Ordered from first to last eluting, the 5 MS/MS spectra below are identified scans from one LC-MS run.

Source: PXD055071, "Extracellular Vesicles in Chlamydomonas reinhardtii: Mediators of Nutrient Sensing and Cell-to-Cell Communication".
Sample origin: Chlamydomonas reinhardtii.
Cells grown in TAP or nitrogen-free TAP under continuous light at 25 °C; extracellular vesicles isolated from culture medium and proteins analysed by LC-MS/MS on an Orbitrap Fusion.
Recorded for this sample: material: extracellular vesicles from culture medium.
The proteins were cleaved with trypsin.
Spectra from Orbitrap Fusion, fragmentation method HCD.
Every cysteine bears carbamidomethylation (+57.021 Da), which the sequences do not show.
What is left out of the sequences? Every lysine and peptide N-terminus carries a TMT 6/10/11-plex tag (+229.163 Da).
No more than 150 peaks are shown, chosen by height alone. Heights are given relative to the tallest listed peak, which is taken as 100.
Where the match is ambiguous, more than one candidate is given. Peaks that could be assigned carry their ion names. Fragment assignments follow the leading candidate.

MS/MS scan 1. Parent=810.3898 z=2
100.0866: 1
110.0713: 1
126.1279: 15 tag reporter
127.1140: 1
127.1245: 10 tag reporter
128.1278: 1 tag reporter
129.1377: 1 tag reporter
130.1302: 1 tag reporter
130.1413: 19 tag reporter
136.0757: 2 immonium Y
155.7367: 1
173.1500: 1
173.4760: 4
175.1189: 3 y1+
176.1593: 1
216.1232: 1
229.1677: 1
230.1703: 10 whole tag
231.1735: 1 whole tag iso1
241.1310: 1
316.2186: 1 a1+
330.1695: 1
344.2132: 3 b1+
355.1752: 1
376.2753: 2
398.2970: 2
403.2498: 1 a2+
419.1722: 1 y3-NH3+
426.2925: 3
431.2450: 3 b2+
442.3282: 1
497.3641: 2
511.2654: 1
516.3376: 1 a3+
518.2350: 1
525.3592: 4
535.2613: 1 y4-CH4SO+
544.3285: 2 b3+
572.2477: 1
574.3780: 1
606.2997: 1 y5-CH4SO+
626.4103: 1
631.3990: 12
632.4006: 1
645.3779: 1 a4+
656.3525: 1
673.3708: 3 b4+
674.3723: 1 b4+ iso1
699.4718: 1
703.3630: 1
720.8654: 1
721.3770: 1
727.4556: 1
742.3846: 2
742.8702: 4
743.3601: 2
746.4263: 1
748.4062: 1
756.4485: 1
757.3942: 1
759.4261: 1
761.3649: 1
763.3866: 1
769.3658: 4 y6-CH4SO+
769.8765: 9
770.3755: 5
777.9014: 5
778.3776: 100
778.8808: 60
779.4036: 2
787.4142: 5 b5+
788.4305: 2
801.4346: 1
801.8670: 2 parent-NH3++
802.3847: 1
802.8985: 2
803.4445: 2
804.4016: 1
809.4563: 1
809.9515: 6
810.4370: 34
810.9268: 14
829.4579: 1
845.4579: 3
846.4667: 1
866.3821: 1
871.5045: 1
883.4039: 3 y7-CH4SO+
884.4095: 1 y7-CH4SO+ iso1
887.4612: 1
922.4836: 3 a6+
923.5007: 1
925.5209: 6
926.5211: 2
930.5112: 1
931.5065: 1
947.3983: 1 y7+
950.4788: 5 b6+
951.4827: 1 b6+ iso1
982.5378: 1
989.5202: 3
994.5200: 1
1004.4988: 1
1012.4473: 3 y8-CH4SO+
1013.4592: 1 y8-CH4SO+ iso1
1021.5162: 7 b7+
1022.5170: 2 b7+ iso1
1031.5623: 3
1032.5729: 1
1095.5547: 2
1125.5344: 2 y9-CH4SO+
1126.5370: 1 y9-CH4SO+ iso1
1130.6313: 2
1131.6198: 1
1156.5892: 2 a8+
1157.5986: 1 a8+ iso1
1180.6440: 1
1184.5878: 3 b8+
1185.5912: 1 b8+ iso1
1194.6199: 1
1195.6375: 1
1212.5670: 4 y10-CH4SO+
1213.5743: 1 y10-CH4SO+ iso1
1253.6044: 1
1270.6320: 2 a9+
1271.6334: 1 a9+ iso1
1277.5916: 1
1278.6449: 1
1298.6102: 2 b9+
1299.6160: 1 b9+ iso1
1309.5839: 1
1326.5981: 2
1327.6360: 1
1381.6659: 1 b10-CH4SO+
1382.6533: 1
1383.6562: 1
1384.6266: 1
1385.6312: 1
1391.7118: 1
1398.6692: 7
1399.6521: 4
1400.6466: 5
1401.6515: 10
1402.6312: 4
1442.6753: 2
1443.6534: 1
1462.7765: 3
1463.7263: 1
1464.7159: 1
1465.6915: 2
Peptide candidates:
1. NSLENYAYNM(+15.99)R | highly likely, 90%
Precursor error: +2.3 ppm; Intensity explained: 26%; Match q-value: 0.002

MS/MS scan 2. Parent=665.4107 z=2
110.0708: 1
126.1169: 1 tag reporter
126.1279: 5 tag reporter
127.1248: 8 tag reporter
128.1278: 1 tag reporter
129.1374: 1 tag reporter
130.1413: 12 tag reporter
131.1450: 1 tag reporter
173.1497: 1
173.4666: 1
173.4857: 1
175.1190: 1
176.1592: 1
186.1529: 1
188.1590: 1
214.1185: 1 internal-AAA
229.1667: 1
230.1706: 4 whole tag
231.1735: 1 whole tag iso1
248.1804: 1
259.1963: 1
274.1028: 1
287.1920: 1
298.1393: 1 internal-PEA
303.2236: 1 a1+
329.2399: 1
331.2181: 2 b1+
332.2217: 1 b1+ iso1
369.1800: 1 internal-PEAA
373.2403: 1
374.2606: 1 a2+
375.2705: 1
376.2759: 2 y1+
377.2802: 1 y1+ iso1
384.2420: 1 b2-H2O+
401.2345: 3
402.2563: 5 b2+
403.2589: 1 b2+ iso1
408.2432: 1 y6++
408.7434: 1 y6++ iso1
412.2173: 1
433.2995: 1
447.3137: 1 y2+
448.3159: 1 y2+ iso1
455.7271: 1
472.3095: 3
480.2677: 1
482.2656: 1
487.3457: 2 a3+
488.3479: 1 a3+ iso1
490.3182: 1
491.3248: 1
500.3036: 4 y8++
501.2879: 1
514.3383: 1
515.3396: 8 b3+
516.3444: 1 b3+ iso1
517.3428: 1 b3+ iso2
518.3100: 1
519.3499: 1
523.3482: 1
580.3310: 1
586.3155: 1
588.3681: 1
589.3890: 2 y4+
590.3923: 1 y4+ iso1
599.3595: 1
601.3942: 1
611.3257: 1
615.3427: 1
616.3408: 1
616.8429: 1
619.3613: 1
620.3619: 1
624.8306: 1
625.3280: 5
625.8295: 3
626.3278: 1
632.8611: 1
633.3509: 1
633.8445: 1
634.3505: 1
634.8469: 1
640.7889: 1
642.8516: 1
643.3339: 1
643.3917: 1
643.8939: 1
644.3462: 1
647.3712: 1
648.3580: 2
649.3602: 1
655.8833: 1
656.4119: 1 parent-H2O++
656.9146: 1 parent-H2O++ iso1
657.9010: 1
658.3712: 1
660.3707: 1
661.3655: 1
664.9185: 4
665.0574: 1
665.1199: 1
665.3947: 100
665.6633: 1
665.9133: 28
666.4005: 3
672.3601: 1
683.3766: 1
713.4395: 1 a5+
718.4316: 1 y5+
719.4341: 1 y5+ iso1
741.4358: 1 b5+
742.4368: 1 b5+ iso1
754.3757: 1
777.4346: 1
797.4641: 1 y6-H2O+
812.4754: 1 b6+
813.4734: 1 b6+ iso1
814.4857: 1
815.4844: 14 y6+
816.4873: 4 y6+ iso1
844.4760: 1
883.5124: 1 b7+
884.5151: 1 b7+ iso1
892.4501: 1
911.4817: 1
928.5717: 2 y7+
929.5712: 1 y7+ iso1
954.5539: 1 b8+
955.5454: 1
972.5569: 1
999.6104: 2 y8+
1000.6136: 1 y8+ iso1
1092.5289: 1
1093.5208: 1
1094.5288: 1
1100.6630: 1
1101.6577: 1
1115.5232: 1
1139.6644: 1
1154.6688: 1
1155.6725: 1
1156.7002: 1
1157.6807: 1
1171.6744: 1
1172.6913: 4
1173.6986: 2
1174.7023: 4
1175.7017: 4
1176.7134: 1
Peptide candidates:
1. TALPEAAAK | almost certain, 99%
Precursor error: -0.1 ppm; Intensity explained: 33%; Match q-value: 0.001

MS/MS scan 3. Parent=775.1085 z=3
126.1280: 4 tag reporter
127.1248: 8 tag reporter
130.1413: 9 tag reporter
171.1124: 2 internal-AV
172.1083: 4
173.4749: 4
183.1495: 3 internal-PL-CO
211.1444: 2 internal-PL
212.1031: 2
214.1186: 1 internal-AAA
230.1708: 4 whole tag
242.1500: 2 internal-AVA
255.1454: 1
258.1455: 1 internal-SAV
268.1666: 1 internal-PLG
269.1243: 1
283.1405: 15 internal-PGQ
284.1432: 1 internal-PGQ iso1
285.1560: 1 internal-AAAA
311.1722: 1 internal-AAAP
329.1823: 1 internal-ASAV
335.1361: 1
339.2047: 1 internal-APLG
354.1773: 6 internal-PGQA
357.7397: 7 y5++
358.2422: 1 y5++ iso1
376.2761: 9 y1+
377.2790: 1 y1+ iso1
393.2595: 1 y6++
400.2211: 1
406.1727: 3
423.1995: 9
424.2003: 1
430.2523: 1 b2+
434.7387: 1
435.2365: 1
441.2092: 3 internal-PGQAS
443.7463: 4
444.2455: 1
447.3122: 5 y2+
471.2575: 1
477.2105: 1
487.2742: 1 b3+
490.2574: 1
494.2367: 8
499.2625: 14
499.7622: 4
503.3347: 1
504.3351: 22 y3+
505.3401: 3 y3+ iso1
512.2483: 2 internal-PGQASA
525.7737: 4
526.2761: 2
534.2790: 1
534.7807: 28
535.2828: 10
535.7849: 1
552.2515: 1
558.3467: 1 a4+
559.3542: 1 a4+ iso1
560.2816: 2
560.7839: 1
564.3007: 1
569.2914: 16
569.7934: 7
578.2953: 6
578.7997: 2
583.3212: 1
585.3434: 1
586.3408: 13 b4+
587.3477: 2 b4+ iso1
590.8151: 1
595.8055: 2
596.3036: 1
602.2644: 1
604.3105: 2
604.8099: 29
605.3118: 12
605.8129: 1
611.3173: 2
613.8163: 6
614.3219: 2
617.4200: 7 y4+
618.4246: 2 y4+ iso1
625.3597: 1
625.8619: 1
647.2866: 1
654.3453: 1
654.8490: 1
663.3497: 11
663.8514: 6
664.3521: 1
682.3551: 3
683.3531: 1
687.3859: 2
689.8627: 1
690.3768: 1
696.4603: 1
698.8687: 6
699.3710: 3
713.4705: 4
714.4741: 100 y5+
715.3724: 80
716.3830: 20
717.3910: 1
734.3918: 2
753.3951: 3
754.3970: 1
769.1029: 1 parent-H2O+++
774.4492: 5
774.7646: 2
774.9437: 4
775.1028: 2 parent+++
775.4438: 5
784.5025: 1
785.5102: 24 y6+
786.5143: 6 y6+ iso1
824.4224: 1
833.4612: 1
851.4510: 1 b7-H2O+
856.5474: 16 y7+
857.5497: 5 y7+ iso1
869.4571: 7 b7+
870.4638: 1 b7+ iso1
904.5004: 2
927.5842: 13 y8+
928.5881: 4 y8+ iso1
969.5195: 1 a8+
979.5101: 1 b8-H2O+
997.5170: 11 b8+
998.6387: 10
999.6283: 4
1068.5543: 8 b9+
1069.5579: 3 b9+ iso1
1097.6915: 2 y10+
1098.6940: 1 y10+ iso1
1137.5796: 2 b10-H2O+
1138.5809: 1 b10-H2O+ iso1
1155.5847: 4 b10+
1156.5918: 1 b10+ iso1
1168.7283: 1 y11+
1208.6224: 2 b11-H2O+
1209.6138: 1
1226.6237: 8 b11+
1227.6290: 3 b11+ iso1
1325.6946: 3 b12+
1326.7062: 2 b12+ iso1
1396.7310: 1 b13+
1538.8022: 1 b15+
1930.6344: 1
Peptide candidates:
1. AEGVEPGQASAVAAAAPLGAK | almost certain, 99%
Precursor error: +3.8 ppm; Intensity explained: 49%; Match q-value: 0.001

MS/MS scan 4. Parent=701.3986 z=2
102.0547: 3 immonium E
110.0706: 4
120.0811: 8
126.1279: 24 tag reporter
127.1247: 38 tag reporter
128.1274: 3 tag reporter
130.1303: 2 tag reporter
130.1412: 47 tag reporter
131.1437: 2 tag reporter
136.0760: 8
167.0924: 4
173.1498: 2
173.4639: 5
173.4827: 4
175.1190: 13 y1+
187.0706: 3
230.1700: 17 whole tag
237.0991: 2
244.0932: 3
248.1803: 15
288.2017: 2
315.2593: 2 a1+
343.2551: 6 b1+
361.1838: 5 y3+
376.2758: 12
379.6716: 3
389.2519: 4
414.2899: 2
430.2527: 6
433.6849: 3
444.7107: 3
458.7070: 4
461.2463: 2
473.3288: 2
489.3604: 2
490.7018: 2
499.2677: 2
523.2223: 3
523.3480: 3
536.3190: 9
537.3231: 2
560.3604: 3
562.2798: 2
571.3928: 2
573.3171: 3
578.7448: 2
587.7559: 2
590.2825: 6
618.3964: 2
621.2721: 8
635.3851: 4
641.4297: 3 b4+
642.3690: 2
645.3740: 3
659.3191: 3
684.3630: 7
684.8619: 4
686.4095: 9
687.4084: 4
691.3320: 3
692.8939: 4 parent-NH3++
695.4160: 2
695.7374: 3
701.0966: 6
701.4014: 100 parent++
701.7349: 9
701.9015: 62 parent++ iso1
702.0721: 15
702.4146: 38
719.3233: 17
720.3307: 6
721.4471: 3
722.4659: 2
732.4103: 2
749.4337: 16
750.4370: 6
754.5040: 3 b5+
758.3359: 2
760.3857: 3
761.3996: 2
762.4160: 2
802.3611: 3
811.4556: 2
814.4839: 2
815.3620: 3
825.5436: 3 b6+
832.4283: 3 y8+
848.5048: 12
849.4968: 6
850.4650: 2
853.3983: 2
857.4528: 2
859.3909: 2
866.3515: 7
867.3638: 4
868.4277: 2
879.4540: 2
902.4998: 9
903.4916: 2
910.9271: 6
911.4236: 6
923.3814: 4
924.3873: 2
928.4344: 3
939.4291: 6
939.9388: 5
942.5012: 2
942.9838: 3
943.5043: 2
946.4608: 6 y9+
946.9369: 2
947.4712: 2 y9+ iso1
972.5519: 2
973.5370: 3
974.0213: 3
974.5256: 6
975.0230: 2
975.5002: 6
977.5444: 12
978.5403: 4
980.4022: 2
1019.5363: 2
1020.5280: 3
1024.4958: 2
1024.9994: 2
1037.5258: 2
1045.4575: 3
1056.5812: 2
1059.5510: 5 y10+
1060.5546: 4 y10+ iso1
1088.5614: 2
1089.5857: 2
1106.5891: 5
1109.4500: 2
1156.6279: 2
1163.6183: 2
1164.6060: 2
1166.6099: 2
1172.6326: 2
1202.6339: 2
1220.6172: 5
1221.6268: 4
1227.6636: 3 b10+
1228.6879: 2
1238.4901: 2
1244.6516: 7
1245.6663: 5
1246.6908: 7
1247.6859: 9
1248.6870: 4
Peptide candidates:
1. LINALASEGER | highly likely, 90%
Precursor error: +0.0 ppm; Intensity explained: 39%; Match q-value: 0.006

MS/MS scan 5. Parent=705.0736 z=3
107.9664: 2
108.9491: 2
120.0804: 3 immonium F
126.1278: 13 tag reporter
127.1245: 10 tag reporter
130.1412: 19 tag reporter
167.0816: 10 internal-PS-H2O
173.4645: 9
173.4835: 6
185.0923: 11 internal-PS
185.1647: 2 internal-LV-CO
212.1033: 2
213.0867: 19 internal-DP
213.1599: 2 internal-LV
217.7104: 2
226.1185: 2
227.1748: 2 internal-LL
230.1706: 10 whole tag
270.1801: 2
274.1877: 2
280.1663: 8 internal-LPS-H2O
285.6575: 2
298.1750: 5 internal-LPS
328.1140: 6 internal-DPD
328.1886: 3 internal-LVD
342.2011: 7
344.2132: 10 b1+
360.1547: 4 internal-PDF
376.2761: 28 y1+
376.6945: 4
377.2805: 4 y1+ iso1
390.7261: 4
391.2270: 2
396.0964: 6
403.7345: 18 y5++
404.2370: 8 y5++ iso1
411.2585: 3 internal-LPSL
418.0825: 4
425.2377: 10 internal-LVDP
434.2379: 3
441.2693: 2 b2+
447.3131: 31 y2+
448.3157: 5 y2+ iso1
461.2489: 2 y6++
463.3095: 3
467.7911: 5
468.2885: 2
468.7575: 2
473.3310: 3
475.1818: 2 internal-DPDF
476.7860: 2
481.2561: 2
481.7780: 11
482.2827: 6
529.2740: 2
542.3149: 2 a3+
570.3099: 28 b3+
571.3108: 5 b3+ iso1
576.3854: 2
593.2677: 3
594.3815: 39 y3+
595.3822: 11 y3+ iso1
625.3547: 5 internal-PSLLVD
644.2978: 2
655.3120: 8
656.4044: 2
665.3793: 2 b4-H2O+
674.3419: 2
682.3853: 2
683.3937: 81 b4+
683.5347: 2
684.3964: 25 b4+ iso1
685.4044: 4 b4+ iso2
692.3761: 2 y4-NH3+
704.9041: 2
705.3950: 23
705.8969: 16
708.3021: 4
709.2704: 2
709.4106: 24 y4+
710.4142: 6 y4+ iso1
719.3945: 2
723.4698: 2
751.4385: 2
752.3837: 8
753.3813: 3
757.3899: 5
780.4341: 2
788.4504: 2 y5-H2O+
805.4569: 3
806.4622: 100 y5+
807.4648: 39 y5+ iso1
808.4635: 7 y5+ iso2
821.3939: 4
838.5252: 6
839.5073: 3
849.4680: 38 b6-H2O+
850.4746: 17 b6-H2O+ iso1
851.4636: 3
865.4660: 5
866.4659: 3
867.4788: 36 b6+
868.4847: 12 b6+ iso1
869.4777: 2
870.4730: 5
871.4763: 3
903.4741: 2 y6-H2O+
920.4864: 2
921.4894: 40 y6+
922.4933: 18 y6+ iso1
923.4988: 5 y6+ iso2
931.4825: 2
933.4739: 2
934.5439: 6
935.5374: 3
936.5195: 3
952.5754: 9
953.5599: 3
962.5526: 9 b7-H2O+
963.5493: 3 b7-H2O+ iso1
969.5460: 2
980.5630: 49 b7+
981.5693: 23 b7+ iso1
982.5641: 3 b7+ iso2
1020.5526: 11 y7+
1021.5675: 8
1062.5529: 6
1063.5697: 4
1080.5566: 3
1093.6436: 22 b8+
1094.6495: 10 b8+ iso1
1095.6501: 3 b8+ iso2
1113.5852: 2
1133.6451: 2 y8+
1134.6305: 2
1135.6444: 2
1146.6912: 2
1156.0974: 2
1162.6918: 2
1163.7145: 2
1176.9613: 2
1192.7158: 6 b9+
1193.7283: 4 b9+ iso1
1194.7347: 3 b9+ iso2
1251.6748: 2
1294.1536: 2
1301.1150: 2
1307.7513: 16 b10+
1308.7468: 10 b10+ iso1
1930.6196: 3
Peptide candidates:
1. NPELPSLLVDPDFAK | almost certain, 99%
Precursor error: +5.5 ppm; Intensity explained: 76%; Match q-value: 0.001